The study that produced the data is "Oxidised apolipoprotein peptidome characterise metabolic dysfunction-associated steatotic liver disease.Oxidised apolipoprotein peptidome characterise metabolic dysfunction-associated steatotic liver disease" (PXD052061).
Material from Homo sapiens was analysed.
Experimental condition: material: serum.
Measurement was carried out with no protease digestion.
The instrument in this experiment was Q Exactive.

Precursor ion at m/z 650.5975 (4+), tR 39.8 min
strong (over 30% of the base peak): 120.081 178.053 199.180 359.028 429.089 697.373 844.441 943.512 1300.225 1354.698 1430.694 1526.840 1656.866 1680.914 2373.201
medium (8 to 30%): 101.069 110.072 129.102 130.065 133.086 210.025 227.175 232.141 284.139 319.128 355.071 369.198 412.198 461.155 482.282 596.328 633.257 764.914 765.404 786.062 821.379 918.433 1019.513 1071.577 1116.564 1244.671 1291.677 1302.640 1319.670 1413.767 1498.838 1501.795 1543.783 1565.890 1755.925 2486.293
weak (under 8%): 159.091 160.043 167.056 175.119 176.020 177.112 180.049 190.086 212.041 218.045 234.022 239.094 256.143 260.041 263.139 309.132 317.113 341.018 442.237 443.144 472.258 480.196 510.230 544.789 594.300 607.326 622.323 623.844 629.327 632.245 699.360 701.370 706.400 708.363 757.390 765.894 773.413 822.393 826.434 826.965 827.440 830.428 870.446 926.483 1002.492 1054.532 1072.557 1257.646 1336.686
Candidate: IIGGQKAKMGNFPWQVFTNIHGR - 99%
Modifications: none
Explained intensity: 48%
Bond coverage: 13 of 22
Precursor neutral mass: 2598.361 Da
Fragment assignments:
101.069 → imm(Q)
110.072 → imm(H)
120.081 → imm(F)
159.091 → imm(W)
175.119 → y1
199.180 → a2
227.175 → b2
232.141 → y2
256.143 → int. PW-CO
284.139 → int. PW
369.198 → y3
412.198 → int. PWQ
472.258 → y8^2+
482.282 → y4
596.328 → y5
622.323 → y22^4+
629.327 → y10^2+
697.373 → y6
764.914 → b14^2+
826.434 → y7-H2O
844.441 → y7
926.483 → y8-NH3
943.512 → y8
1054.532 → y9-NH3
1071.577 → y9
1257.646 → y10
1336.686 → y11-H2O
1354.698 → y11
1656.866 → b15
1755.925 → b16
2373.201 → y21
2486.293 → y22